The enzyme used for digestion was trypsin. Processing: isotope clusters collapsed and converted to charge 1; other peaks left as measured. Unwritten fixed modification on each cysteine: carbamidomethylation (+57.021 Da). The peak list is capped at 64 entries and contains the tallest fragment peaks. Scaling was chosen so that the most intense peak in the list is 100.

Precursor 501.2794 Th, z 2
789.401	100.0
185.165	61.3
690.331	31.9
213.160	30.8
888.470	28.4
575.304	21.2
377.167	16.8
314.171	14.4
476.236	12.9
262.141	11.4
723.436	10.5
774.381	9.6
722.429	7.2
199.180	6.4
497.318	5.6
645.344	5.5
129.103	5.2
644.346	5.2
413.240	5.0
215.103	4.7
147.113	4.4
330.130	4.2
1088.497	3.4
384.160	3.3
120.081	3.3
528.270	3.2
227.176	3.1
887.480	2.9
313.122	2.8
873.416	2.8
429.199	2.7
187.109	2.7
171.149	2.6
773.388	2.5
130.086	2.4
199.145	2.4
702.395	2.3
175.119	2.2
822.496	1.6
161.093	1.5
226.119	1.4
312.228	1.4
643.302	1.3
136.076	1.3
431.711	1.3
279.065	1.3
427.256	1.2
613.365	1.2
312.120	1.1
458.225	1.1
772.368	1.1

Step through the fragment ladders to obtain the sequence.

The precursor ion at m/z 501.2794 carries charge 2+, so its neutral mass is 1000.544 Da.

Series: y; read from: C-terminus; start: water plus a proton (19.018):
y1 147.113: +128.095 = K
y2 262.141: +115.028 = D
y3 377.167: +115.026 = D
y4 476.236: +99.069 = V
y5 575.304: +99.068 = V
y6 690.331: +115.027 = D
y7 789.401: +99.070 = V
y8 888.470: +99.069 = V
Mass difference, last y ion to MH+: 113.08 = L/I

Beginning at a proton (1.007), read the b ions from the N-terminus:
b2 213.160: +212.153 = a gap consistent with L/I + V
b3 312.228: +99.068 = V
b4 427.256: +115.028 = D

Answer: the peptide is IVVDVVDDK, with calculated mass 1000.544 Da. Caveat: nothing in these steps tells L from I.

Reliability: 0.99
Interpreted peaks: 147.113 [y1 +K] | 262.141 [y2 +D] | 377.167 [y3 +D] | 476.236 [y4 +V] | 575.304 [y5 +V] | 690.331 [y6 +D] | 789.401 [y7 +V] | 888.470 [y8 +V] | 213.160 [b2 +IV] | 312.228 [b3 +V] | 427.256 [b4 +D] | 129.103 [y1-18] | 130.086 [y1-17] | 458.225 [y4-18] | 772.368 [y7-17] | 185.165 [a2] | 171.149 [internal VV-28] | 187.109 [internal VD-28] | 199.145 [internal VV] | 215.103 [internal VD] | 314.171 [internal VVD] | 330.130 [internal VDD] | 413.240 [internal VVDV] | 429.199 [internal DVVD]